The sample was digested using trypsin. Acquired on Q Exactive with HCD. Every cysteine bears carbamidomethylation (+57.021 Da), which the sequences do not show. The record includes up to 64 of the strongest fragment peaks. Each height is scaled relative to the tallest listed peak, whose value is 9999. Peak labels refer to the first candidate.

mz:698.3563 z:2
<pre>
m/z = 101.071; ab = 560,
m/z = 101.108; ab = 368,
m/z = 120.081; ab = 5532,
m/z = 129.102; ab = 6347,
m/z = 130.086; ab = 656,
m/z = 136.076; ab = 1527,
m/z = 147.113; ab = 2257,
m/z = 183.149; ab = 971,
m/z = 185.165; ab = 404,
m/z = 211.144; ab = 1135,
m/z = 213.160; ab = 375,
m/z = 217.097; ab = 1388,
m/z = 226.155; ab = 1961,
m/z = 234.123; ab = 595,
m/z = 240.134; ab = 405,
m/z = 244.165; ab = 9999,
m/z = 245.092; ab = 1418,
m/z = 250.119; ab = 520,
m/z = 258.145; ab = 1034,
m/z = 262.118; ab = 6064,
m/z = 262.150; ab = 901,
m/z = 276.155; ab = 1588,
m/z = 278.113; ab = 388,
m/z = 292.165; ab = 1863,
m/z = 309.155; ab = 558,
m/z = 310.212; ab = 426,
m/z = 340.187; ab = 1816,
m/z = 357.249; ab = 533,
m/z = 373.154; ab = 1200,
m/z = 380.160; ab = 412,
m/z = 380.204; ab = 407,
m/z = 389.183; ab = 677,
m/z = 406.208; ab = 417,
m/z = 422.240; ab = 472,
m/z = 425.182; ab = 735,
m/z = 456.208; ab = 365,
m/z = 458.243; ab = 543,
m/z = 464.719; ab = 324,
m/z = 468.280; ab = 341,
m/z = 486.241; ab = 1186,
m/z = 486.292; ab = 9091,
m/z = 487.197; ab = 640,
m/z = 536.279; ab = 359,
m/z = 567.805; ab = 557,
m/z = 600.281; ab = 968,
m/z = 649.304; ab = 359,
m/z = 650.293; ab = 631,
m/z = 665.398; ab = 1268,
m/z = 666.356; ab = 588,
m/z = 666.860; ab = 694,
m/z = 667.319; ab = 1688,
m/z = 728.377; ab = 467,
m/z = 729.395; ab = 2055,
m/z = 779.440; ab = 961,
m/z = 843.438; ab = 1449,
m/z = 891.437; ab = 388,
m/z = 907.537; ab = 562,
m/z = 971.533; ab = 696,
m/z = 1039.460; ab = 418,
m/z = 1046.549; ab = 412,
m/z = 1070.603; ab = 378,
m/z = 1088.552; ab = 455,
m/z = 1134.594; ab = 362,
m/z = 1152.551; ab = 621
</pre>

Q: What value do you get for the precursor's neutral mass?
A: It is 1394.698 Da, since (m/z − 1.00728) × 2 gives that value.

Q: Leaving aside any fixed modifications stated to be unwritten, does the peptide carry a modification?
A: Yes - oxidation on M7.

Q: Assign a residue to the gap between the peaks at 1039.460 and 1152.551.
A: The residue matching the gap of 113.091 is leucine or isoleucine (L/I), residue mass 113.084.

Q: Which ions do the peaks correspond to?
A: imm(Q) = 101.07, imm(K) = 101.11, imm(F) = 120.08, y1-H2O = 129.10, y1-NH3 = 130.09, imm(Y) = 136.08, y1 = 147.11, int(IP-CO) = 183.15, int(IP) = 211.14, y2-H2O = 226.16, a2 = 234.12, y2 = 244.17, b2-NH3 = 245.09, int(NY-CO) = 250.12, b2 = 262.12, int(NY) = 278.11, int(YK) = 292.17, y3 = 357.25, int(PM[Oxidation]Q) = 373.15, int(M[Oxidation]QI) = 389.18, int(NYK) = 406.21, b3 = 425.18, b7^2+ = 456.21, y4-NH3 = 468.28, int(PM[Oxidation]QI) = 486.24, int(NPM[Oxidation]Q) = 487.20, y9^2+ = 567.81, b5-H2O = 649.30, b5-NH3 = 650.29, y6-CH4SO = 665.40, p-CH4SO^2+ = 666.36, p-CH4SO^2+ isotope = 666.86, b5 = 667.32, y6 = 729.40, y7-CH4SO = 779.44, y7 = 843.44, y8-CH4SO = 907.54, y8 = 971.53, b8 = 1039.46, y9-CH4SO = 1070.60, b9-CH4SO = 1088.55, y9 = 1134.59, b9 = 1152.55

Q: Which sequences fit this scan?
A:
  FNYKNPM[Oxidation]QIPK (confidence 0.99)

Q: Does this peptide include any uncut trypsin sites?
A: Cleavage did not occur after K4; the total is 1.

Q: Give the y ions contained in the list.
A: y1, y2, y3, y6, y7, y8 and y9.